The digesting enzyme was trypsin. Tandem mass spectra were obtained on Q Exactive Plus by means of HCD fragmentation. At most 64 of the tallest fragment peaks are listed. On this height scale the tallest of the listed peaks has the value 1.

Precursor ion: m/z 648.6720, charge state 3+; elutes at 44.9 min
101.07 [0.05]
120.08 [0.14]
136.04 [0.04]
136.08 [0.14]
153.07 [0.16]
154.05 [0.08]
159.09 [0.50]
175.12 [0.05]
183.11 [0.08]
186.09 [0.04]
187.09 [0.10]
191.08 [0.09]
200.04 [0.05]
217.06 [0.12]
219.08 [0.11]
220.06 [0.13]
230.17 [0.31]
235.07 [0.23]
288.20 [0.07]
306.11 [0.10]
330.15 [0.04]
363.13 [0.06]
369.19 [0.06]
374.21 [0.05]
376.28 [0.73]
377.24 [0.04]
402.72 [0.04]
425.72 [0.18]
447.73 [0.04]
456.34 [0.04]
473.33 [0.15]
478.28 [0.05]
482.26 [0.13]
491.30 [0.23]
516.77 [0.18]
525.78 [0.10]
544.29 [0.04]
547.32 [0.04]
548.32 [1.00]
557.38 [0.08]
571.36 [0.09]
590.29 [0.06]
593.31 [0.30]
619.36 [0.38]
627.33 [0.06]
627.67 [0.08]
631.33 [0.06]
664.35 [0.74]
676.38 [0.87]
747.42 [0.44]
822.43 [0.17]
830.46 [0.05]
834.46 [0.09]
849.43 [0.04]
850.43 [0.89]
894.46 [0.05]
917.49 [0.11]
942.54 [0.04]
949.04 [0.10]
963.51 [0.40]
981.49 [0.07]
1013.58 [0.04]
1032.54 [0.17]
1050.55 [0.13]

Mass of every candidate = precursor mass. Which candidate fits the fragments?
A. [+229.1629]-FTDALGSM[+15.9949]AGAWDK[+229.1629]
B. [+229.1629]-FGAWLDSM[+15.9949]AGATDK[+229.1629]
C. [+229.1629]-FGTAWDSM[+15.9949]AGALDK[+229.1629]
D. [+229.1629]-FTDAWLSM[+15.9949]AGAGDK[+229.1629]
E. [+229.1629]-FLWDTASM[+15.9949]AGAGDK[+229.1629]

D fits best. b and y ions matched: 7 for A, 3 for B, 3 for C, 17 for D and 13 for E.

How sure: 99%
Annotation: 120.08 imm F; 159.09 imm W; 186.09 GAG internal; 191.08 M[+15.9949]A-CO internal; 217.06 SM[+15.9949]-H2O internal; 219.08 M[+15.9949]A internal; 230.17 whole tag; 235.07 SM[+15.9949] internal; 306.11 SM[+15.9949]A internal; 363.13 SM[+15.9949]AG internal; 374.21 y6²⁺; 376.28 y1; 377.24 b1; 447.73 y7²⁺; 478.28 b2; 491.30 y2; 548.32 y3; 593.31 b3; 619.36 y4; 627.33 precursor-CH4SO³⁺; 627.67 precursor-CH4SO³⁺ iso1; 664.35 b4; 676.38 y5; 747.42 y6; 822.43 a5; 830.46 y7-CH4SO; 850.43 b5; 894.46 y7; 917.49 y8-CH4SO; 963.51 b6; 981.49 y8; 1032.54 b7-H2O; 1050.55 b7